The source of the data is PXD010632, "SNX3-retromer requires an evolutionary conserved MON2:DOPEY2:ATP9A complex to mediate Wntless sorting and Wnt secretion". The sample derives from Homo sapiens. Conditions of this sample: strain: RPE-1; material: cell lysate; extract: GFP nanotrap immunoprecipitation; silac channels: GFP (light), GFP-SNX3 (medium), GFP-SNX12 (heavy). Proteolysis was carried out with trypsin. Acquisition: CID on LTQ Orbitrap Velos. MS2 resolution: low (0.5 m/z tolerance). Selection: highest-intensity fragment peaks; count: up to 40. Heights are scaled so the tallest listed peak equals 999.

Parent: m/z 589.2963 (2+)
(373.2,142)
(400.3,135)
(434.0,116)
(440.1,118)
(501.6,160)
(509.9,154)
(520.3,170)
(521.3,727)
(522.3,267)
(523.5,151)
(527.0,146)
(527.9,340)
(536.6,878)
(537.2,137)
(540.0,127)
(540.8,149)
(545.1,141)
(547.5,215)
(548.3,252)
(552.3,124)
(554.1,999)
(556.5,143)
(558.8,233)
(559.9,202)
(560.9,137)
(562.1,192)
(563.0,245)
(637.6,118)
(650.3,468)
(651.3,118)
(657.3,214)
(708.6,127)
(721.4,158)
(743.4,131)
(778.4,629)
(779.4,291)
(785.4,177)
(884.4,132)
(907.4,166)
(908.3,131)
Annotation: y5 521.3, y5 isotope 522.3, y12++ 554.1, y6 650.3, y6 isotope 651.3, b8 657.3, y7 721.4, y8 778.4, y8 isotope 779.4, y9 907.4
ID: AAGAEGAEPAAPR[+10.0083], very high
Chemical formula: C42[13C]6H78N12[15N]4O18; Theoretical neutral mass: 1176.5763 Da; Precursor error: +1.5 ppm; Backbone bonds with an ion: 6 of 12; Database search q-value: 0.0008; Protein: Isoform 2 of NHS-like protein 3 (NHSL3, Q9P206-2); Protein's organism: Homo sapiens; Precursor neutral mass: 1176.578 Da